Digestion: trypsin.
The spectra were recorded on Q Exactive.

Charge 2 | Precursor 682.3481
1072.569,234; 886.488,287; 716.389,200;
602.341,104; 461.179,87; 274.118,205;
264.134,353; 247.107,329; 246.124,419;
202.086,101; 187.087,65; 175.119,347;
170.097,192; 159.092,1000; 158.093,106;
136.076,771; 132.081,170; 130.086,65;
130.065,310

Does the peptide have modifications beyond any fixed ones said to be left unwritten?
Modifications to report: none.

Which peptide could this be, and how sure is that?
QYWGLNWQLR [confident]

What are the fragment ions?
175.119,y1
602.341,y4
716.389,y5
886.488,y7
1072.569,y8
158.093,y1-NH3
274.118,b2-H2O
461.179,b3-NH3
264.134,a2
136.076,imm Y
159.092,imm W

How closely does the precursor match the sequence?
Calc. m/z 682.3489, error -1.2 ppm.